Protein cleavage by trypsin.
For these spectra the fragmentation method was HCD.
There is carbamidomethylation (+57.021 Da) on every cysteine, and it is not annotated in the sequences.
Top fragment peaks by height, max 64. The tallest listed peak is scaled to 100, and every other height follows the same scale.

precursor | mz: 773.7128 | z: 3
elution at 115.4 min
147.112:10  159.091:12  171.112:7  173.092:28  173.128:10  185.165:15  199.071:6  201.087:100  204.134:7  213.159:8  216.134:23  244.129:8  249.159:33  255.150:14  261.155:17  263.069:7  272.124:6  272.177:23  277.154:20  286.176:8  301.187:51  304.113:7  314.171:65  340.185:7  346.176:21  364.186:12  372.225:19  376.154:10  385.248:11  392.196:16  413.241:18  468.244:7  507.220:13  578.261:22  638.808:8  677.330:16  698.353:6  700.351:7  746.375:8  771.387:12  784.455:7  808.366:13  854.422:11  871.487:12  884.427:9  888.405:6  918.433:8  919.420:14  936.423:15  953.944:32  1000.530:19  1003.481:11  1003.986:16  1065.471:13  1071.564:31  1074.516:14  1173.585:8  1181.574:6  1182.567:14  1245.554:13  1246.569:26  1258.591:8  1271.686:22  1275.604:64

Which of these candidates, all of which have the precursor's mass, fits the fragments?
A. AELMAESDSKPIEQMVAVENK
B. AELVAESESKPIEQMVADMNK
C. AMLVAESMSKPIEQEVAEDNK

B, that is, AELVAESESKPIEQMVADMNK. b and y ions matched: 5 for A, 17 for B and 3 for C.

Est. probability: 99%
Peaks accounted for: 147.112 -> y1, 261.155 -> y2, 392.196 -> y3, 507.220 -> y4, 578.261 -> y5, 677.330 -> y6, 808.366 -> y7, 936.423 -> y8, 1065.471 -> y9, 1275.604 -> y11, 918.433 -> y16(2+), 953.944 -> y17(2+), 1003.481 -> y18(2+), 201.087 -> b2, 314.171 -> b3, 413.241 -> b4, 700.351 -> b7, 244.129 -> y2-NH3, 1258.591 -> y11-NH3, 173.092 -> a2, 286.176 -> a3, 171.112 -> internal VA, 185.165 -> internal LV-CO, 213.159 -> internal LV, 216.134 -> internal SK, 304.113 -> internal SES, 340.185 -> internal PIE, 468.244 -> internal PIEQ, 698.353 -> internal PIEQMV, 1003.986 -> y18(2+)+i